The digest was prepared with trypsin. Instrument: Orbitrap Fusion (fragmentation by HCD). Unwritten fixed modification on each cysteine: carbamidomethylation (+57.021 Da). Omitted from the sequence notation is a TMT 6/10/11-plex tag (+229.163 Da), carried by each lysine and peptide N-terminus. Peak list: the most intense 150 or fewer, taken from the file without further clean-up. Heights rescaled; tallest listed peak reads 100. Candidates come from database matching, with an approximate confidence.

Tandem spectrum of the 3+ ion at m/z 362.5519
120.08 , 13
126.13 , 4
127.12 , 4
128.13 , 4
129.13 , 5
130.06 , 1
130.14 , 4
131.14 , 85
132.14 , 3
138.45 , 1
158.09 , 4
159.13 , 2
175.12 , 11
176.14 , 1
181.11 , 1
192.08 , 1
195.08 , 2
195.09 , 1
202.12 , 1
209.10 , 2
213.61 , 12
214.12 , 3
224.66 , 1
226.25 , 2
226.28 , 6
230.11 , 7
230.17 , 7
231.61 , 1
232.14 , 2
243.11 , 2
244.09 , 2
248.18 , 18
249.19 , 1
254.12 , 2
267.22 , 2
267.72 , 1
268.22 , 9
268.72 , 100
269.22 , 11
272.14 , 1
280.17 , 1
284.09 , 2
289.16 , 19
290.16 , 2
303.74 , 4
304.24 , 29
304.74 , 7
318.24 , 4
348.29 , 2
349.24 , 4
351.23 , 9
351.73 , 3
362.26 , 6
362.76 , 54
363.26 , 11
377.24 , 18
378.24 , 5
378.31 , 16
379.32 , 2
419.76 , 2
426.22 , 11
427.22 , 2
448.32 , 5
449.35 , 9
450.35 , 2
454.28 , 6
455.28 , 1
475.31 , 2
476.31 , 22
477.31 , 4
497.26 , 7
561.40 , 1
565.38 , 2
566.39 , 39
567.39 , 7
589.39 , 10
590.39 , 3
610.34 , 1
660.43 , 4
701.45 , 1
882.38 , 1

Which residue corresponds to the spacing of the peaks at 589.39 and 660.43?
Between the peaks lies a gap of 71.04, matching alanine (A), for which the residue mass is 71.04.

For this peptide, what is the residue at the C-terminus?
Arginine (R)

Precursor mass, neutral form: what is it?
In daltons, 1084.634, from (m/z − 1.00728) × 3.

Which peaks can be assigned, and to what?
y1 +R	175.12
y2 +G	232.14
y3 +G	289.16
y4 +H	426.22
y4^2+	213.61
y5 +A	497.26
y6 +L	610.34
b1 +F	377.24
b2 +V	476.31
b3 +L	589.39
b4 +A	660.43
y1-NH3	158.09
y3-NH3	272.14
a1	349.24
a2	448.32
a3	561.40
immonium F	120.08
intact tag	230.17
tag reporter	126.13
tag reporter	127.12
tag reporter	128.13
tag reporter	129.13
tag reporter	130.14
tag reporter	131.14
tag reporter isotope	132.14
y4^2+ isotope	214.12
y3 isotope	290.16
b1 isotope	378.24
y4 isotope	427.22
b2 isotope	477.31
b3 isotope	590.39

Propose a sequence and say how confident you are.
FVLAHGGR, probability 99%